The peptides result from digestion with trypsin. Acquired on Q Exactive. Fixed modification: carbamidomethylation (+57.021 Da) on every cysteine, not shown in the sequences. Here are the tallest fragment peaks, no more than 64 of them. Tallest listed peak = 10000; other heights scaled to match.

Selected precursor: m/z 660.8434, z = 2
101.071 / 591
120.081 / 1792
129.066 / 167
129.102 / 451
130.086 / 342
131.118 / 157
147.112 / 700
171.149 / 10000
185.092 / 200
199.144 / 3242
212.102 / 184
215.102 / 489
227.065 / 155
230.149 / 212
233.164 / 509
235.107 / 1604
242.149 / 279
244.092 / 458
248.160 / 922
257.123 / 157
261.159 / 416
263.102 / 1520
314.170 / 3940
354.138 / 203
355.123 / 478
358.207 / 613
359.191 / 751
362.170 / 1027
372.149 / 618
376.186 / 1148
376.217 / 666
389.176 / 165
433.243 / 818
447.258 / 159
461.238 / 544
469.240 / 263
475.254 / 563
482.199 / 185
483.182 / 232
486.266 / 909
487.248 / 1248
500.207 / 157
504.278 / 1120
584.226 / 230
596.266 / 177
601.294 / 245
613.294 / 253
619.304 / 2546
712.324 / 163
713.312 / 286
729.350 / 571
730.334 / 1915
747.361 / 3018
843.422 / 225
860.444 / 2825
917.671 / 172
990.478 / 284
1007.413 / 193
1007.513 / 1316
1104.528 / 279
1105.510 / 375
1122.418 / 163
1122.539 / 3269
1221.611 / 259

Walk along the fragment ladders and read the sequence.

From precursor m/z 660.8434 and charge 2+, the neutral mass comes to 1319.672 Da.

Series: y; read from: C-terminus; start: water plus a proton (19.018):
y1 147.112: +128.094 = K
y2 248.160: +101.048 = T
y3 376.217: +128.057 = Q
y4 504.278: +128.061 = Q
y5 619.304: +115.026 = D
y6 747.361: +128.057 = Q
y7 860.444: +113.083 = L/I
y8 1007.513: +147.069 = F
y9 1122.539: +115.026 = D
y10 1221.611: +99.072 = V
From the last y ion up to MH+: 99.07 = V

b ions, from the N-terminus, starting at a proton (1.007):
b2 199.144: +198.137 = a gap consistent with V + V
b3 314.170: +115.026 = D
b4 461.238: +147.068 = F

The spectrum matches VVDFLQDQQTK, whose calculated mass is 1319.672 Da. The ladders do not distinguish L from I.

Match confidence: very strong, 99%
What each peak is: {"imm Q": 101.071, "imm F": 120.081, "y1-H2O": 129.102, "y1-NH3": 130.086, "y1": 147.112, "a2": 171.149, "b2": 199.144, "internal VD": 215.102, "y2-H2O": 230.149, "internal FL-CO": 233.164, "internal DF-CO": 235.107, "internal LQ": 242.149, "internal QD": 244.092, "y2": 248.160, "internal QQ": 257.123, "internal FL": 261.159, "internal DF": 263.102, "b3": 314.170, "y3-H2O": 358.207, "y3-NH3": 359.191, "internal VDF": 362.170, "internal QDQ": 372.149, "internal DFL": 376.186, "y3": 376.217, "a4": 433.243, "b4": 461.238, "internal VDFL": 475.254, "y4-H2O": 486.266, "y4-NH3": 487.248, "internal QDQQ": 500.207, "y4": 504.278, "y5-H2O": 601.294, "y5": 619.304, "y6-H2O": 729.350, "y6-NH3": 730.334, "y6": 747.361, "y7-NH3": 843.422, "y7": 860.444, "y8-NH3": 990.478, "y8": 1007.513, "y9-H2O": 1104.528, "y9-NH3": 1105.510, "y9": 1122.539, "y10": 1221.611}